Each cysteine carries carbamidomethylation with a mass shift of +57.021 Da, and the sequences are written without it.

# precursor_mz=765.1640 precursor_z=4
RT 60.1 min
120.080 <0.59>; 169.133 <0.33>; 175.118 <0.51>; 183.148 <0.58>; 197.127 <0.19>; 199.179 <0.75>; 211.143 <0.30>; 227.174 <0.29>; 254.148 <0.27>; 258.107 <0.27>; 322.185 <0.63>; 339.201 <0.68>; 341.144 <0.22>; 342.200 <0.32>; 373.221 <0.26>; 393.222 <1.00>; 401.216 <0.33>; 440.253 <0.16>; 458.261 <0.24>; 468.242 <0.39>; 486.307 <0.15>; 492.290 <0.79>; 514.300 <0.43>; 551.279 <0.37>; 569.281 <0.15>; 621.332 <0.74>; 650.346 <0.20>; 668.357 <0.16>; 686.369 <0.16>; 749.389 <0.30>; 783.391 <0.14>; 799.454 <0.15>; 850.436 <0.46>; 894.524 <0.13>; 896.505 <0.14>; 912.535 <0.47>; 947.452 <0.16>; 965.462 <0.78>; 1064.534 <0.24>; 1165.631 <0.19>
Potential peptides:
- LIDIKDTLPVGFIPIQETVDTQEVAFR | confident, 99%
Modifications: none; Precursor error: -5.4 ppm; Share of listed intensity explained: 85%
Fragment ions: imm(F) 120.080; internal PV-CO 169.133; y1 175.118; internal LP-CO 183.148; internal PV 197.127; a2 199.179; internal LP 211.143; b2 227.174; internal PVG 254.148; internal QE 258.107; y2 322.185; internal PIQ 339.201; b3 342.200; y3 393.222; internal PVGF 401.216; internal IKDT 458.261; internal PIQE 468.242; y4 492.290; internal PVGFI 514.300; y5 621.332; internal PIQETV 668.357; y6 749.389; b7 799.454; y7 850.436; b8-H2O 894.524; b8 912.535; y8-H2O 947.452; y8 965.462; y9 1064.534

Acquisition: organism=Homo sapiens. Digestion protease: trypsin. Fragmented using HCD.